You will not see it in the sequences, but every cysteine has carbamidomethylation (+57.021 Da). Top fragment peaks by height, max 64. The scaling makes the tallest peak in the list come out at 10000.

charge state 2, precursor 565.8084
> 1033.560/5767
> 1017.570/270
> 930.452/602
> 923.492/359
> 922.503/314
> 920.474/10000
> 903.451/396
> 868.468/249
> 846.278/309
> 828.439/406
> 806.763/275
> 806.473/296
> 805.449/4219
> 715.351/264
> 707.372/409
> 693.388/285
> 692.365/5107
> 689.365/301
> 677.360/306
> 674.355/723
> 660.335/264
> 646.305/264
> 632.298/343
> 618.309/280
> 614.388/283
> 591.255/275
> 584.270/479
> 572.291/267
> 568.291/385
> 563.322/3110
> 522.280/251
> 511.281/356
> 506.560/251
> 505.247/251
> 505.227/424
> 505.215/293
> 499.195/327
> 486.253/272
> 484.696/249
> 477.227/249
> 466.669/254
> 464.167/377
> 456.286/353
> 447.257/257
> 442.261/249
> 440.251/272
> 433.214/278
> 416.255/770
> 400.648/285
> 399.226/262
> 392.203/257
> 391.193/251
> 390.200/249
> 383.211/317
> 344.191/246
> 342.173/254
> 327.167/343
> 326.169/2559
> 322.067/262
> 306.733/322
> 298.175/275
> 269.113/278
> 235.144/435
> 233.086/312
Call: PLDIEFLQR
Probability correct: 99%
Mods: none
Molecular formula: C52H83N13O15
Error: -9.6 ppm
Share of listed intensity explained: 71%
Backbone bonds with an ion: 7 of 8
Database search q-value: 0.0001
Fragment annotation: 416.26 = y3, 563.32 = y4, 692.37 = y5, 805.45 = y6, 920.47 = y7, 1033.56 = y8, 326.17 = b3, 568.29 = b5, 715.35 = b6, 828.44 = b7, 399.23 = y3-NH3, 674.36 = y5-H2O, 903.45 = y7-NH3, 298.18 = a3, 390.20 = internal IEF, 505.23 = internal DIEF

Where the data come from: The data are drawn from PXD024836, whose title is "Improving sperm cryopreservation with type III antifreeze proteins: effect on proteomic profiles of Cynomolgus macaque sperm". Sample details: organism: Macaca fascicularis; material: sperm. The protease used was trypsin. The spectra were recorded on timsTOF Pro.